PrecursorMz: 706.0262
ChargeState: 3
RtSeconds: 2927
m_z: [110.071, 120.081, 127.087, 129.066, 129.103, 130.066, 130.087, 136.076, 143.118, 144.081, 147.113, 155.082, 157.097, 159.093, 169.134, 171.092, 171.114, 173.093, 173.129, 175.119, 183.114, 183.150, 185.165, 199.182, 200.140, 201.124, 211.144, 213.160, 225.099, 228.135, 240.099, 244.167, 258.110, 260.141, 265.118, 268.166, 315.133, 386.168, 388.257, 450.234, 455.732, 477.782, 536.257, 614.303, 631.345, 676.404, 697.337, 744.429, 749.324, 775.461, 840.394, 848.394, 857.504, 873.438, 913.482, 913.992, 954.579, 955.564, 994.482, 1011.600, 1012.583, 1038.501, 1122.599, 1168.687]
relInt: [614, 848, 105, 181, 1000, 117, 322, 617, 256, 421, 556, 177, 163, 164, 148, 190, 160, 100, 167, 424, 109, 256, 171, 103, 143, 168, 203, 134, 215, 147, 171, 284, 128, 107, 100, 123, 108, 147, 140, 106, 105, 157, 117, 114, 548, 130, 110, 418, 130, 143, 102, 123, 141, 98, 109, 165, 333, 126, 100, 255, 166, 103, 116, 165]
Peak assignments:
147.113  y_1 +K
388.257  y_4 +AAV
631.345  y_6 +NE
744.429  y_7 +I
857.504  y_8 +L
954.579  y_9 +P
477.782  y_9^2+
1011.600  y_10 +G
157.097  b_2 +VG
749.324  b_8
848.394  b_9 +V
130.087  y_1-NH3
614.303  y_6-NH3
1122.599  y_11-NH3
129.103  a_2
268.166  int. GPL
315.133  int. EQG
386.168  int. NEAA
120.081  imm. F
Candidate: VGDGFSEGVEQGPLINEAAVK 99%
Modified residues: none
Precursor error: +3.9 ppm
Cleavages seen: 10 of 20
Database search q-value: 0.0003
Precursor neutral mass: 2115.057 Da
Order not fixed by the main ion series: V1-G2, D3-G8, E10-Q11, N16-E17, A18-V20

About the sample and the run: The protease used was trypsin. How were the ions fragmented? By HCD.